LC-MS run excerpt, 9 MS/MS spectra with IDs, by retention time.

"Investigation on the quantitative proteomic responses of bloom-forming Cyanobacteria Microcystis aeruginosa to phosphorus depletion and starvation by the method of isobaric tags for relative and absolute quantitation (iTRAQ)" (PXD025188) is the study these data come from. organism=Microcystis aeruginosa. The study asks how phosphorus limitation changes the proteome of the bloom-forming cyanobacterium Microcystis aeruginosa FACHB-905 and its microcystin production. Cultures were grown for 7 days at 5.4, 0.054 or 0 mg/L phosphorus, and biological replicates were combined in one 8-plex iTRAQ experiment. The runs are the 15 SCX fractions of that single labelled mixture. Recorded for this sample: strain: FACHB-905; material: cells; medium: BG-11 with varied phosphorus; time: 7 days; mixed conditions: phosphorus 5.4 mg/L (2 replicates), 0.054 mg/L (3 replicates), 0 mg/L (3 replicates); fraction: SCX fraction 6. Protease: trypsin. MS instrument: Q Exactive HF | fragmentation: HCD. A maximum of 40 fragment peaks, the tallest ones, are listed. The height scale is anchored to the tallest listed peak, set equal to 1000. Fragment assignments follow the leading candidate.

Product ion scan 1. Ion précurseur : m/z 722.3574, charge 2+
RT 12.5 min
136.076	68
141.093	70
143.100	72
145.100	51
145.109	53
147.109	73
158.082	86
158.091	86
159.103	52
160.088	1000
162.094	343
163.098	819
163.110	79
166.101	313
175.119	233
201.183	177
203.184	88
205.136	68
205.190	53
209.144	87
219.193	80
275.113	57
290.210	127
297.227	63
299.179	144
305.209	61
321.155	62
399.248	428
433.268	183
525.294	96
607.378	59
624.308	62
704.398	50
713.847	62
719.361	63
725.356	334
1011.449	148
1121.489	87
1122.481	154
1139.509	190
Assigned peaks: imm(Y) at 136.076, y1-NH3 at 158.091, y1 at 175.119, intact tag at 305.209, y2-NH3 at 321.155, b1 at 433.268, y5 at 624.308, precursor-NH3(2+) at 713.847, b4 at 719.361, y6 at 725.356, y9 at 1011.449
Putative peptide: [iTRAQ8plex]-QGNDTGTQYR
P(correct): 0.90
Runners-up: none
Mods: an iTRAQ 8-plex tag on the N-terminus
Theoretical neutral mass: 1442.7057 Da
Taxon: Microcystis aeruginosa
Residues whose order the peaks leave open: G2-D4, G6-Y9

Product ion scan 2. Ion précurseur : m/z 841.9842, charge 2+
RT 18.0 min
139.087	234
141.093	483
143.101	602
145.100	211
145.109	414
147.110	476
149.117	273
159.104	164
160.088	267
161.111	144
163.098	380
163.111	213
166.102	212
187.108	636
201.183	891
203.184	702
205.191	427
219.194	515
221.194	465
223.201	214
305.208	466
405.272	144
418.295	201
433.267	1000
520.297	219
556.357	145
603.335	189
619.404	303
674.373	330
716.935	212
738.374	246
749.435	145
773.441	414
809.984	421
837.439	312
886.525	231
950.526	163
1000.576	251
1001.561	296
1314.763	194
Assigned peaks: y2 at 187.108, intact tag at 305.208, a1 at 405.272, b1 at 433.267, b2 at 520.297, b3-CH4SO at 603.335, y3 at 619.404, b4-CH4SO at 674.373, b4 at 738.374, b5-CH4SO at 773.441, precursor-CH4SO(2+) at 809.984, b5 at 837.439, b6-CH4SO at 886.525, b6 at 950.526
Putative peptide: [iTRAQ8plex]-QSM[Oxidation]AVINK[iTRAQ8plex]PA
P(correct): 0.99
Runners-up: none
Mods: an iTRAQ 8-plex tag on the N-terminus, oxidation on M3 and an iTRAQ 8-plex tag on K8
Theoretical neutral mass: 1681.9647 Da
Taxon: Microcystis aeruginosa
Residues whose order the peaks leave open: M3-A4, P9-A10

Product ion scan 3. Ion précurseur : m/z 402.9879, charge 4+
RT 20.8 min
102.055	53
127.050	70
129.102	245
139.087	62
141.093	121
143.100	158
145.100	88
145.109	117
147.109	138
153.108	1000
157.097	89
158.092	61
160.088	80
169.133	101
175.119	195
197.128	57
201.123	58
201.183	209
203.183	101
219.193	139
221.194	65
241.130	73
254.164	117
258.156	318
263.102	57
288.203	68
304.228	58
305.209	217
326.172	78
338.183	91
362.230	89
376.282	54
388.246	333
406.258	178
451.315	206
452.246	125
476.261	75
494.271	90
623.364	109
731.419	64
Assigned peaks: imm(E) at 102.055, b1 at 406.258, y1 at 451.315, y3 at 623.364, b4 at 731.419
Putative peptide: [iTRAQ8plex]-TPVEVGVGDK[iTRAQ8plex]
P(correct): 0.90
Runners-up: none
Mods: an iTRAQ 8-plex tag on the N-terminus and an iTRAQ 8-plex tag on K10
Theoretical neutral mass: 1607.9344 Da
Taxon: Microcystis aeruginosa
Residues whose order the peaks leave open: P2-E4, V5-V7, G8-D9

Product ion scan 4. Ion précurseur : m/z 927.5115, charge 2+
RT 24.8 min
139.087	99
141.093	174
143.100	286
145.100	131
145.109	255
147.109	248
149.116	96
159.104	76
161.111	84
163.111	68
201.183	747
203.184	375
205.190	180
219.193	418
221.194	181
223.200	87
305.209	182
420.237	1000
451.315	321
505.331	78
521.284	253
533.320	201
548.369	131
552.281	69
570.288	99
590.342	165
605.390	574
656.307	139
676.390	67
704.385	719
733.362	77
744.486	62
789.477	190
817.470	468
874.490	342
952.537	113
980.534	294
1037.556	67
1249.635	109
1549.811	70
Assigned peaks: intact tag at 305.209, b1 at 420.237, y1 at 451.315, a2 at 505.331, b2 at 533.320, y2 at 548.369, b3 at 590.342, y3 at 605.390, a4 at 676.390, b4 at 704.385, a5 at 789.477, b5 at 817.470, y6 at 874.490, a6 at 952.537, b6 at 980.534, y7 at 1037.556, b9 at 1249.635
Putative peptide: [iTRAQ8plex]-DLGNIYPGDGPK[iTRAQ8plex]
P(correct): 0.99
Runners-up: none
Mods: an iTRAQ 8-plex tag on the N-terminus and an iTRAQ 8-plex tag on K12
Theoretical neutral mass: 1853.0144 Da
Taxon: Microcystis aeruginosa
Residues whose order the peaks leave open: P7-D9

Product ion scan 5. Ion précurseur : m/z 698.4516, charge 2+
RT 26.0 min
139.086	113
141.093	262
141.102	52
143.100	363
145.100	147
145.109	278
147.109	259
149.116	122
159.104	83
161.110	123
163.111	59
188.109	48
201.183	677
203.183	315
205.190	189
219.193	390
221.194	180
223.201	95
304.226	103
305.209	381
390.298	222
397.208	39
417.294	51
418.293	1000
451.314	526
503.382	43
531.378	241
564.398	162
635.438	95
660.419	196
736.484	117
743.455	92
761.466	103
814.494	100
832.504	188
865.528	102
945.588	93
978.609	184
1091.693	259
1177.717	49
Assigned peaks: intact tag at 305.209, a1 at 390.298, b1 at 418.293, y1 at 451.314, a2 at 503.382, b2 at 531.378, y2 at 564.398, y3 at 635.438, b3 at 660.419, y4 at 736.484, b4-H2O at 743.455, b4 at 761.466, b5-H2O at 814.494, b5 at 832.504, y5 at 865.528, b6 at 945.588, y6 at 978.609
Putative peptide: [iTRAQ8plex]-IIETAIK[iTRAQ8plex]
P(correct): 0.99
Runners-up: none
Mods: an iTRAQ 8-plex tag on the N-terminus and an iTRAQ 8-plex tag on K7
Theoretical neutral mass: 1394.8958 Da
Taxon: Microcystis aeruginosa
Residues whose order the peaks leave open: none

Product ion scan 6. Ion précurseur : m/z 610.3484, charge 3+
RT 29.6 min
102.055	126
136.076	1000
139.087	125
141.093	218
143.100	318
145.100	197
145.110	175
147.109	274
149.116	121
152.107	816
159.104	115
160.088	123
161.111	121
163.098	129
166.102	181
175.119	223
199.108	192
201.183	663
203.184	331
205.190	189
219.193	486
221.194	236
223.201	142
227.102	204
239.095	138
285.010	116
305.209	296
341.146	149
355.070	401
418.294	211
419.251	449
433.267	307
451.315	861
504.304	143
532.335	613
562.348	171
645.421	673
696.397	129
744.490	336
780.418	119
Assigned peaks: imm(E) at 102.055, imm(Y) at 136.076, intact tag at 305.209, internal PEN at 341.146, b1 at 419.251, y1 at 451.315, b2 at 532.335, b3 at 645.421, y3 at 696.397, b4 at 744.490
Putative peptide: [iTRAQ8plex]-NLLVYPENMK[iTRAQ8plex]
P(correct): 0.98
Runners-up: none
Mods: an iTRAQ 8-plex tag on the N-terminus and an iTRAQ 8-plex tag on K10
Theoretical neutral mass: 1828.0378 Da
Taxon: Microcystis aeruginosa
Residues whose order the peaks leave open: Y5-E7, N8-M9

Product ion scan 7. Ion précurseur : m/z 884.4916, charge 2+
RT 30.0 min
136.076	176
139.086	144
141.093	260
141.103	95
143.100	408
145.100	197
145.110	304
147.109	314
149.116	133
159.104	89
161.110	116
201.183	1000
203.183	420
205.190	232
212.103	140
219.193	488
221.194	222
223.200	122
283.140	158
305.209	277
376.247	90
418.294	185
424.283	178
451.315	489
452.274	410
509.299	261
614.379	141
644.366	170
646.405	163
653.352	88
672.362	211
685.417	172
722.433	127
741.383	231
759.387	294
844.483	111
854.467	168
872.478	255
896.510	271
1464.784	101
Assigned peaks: imm(Y) at 136.076, internal PNA at 283.140, intact tag at 305.209, a1 at 424.283, y1 at 451.315, b1 at 452.274, b2 at 509.299, y2 at 614.379, a3 at 644.366, b3 at 672.362, y3 at 685.417, b4-H2O at 741.383, b4 at 759.387, a5 at 844.483, b5-H2O at 854.467, b5 at 872.478, y5 at 896.510
Putative peptide: [iTRAQ8plex]-FGYSLPNAYK[iTRAQ8plex]
P(correct): 0.99
Runners-up: none
Mods: an iTRAQ 8-plex tag on the N-terminus and an iTRAQ 8-plex tag on K10
Theoretical neutral mass: 1766.9817 Da
Taxon: Microcystis aeruginosa
Residues whose order the peaks leave open: P6-N7

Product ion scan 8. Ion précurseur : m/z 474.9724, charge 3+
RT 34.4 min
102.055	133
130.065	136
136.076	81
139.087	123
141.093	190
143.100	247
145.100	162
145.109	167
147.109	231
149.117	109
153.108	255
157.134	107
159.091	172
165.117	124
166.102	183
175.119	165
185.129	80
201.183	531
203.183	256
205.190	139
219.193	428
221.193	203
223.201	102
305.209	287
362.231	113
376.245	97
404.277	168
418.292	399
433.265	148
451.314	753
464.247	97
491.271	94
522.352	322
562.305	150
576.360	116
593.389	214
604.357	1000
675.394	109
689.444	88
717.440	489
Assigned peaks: imm(E) at 102.055, intact tag at 305.209, b1 at 418.292, y1 at 451.314, y2 at 522.352, a3 at 576.360, y3 at 593.389, b3 at 604.357, y4-NH3 at 689.444, b4 at 717.440
Putative peptide: [iTRAQ8plex]-IGEILAAK[iTRAQ8plex]
P(correct): 0.99
Runners-up: none
Mods: an iTRAQ 8-plex tag on the N-terminus and an iTRAQ 8-plex tag on K8
Theoretical neutral mass: 1421.9067 Da
Taxon: Microcystis aeruginosa
Residues whose order the peaks leave open: G2-E3

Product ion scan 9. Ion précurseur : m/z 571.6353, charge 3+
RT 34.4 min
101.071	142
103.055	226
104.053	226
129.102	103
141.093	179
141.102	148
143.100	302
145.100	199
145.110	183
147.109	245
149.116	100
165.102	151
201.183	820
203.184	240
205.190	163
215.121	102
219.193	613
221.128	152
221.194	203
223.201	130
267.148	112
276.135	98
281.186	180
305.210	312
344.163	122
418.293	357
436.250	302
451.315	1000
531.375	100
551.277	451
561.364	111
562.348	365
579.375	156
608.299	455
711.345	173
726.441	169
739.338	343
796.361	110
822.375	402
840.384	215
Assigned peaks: imm(Q) at 101.071, imm(M) at 104.053, internal FQ at 276.135, intact tag at 305.210, b1 at 436.250, y1 at 451.315, b2 at 551.277, y2-H2O at 561.364, y2-NH3 at 562.348, y2 at 579.375, b3 at 608.299, a4 at 711.345, y3 at 726.441, b4 at 739.338, b5-H2O at 822.375, b5 at 840.384
Putative peptide: [iTRAQ8plex]-MDGMTFFQK[iTRAQ8plex]
P(correct): 0.99
Runners-up: none
Mods: an iTRAQ 8-plex tag on the N-terminus and an iTRAQ 8-plex tag on K9
Theoretical neutral mass: 1711.8887 Da
Taxon: Microcystis aeruginosa
Residues whose order the peaks leave open: none